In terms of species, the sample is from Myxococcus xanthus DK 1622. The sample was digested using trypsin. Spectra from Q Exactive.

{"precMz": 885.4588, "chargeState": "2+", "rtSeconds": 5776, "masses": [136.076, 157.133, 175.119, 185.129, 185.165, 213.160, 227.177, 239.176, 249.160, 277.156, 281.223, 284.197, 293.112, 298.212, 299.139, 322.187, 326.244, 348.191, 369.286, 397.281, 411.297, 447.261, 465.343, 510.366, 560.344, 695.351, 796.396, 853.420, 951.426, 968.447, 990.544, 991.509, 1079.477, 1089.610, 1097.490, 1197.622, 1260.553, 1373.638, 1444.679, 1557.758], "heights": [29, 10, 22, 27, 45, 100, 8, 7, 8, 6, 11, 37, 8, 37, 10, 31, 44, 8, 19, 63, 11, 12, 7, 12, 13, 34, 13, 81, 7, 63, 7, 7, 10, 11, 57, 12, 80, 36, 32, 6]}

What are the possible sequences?
- VLIALYEN(deam)GTPFEFR (0.99)

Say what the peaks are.
136.076 imm Y
157.133 internal IA-CO
175.119 y1+
185.129 internal IA
185.165 a2+
213.160 b2+
227.177 internal LI
249.160 internal LY-CO
277.156 internal LY
293.112 internal YE
298.212 internal LIA
322.187 y2+
326.244 b3+
348.191 internal ALY
369.286 a4+
397.281 b4+
411.297 internal LIAL
510.366 b5+
695.351 y5+
796.396 y6+
853.420 y7+
951.426 y8-NH3+
968.447 y8+
1079.477 y9-H2O+
1097.490 y9+
1260.553 y10+
1373.638 y11+
1444.679 y12+
1557.758 y13+

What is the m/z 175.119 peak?
Peak at m/z 175.119, assigned y1+: the last residue (R), charge 1+.

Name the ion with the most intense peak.
That's b2+ at m/z 213.160, in other words the first 2 residues (VL), charge 1+.

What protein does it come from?
Glutathione S-transferase family protein (MXAN_4035, Q1D559), residues 17 to 31.